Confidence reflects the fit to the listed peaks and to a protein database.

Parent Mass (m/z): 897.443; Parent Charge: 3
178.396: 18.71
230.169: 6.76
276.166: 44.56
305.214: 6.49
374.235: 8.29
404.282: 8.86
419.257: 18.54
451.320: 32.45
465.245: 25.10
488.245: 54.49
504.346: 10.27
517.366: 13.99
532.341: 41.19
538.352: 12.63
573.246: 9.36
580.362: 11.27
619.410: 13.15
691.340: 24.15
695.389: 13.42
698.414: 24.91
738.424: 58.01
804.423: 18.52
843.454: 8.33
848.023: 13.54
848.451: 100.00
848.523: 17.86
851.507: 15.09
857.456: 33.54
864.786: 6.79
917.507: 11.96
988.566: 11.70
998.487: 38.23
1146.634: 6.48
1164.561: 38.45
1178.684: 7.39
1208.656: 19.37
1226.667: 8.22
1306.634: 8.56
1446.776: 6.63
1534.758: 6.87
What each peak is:
738.424 → y(8)
851.507 → y(9) +L
988.566 → y(10) +H
1146.634 → y(12) +SA
1446.776 → y(15) +QTA
864.786 → prec-H3PO4^3
305.214 → cleaved tag
Interpretation: [TMTpro]-S[Phospho]PTM[Oxidation]EQAVQTASAHLPAPAAVGR
Probability: 55%
Not ruled out: nothing close

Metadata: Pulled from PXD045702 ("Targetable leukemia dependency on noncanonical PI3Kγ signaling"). Sample from Homo sapiens. The study examines the dependency of acute leukemia cells on noncanonical PI3Kγ signaling, including PAK1 as a substrate, and the effects of the PI3Kγ inhibitor eganelisib. These runs are two injections of one TMTpro-18plex multiplexed phosphopeptide-enriched sample, so the conditions are mixed within each run. The sample: extract: phosphopeptide enrichment (Fe-NTA). The digestion used trypsin. Data were collected with HCD fragmentation on Orbitrap Fusion Lumos.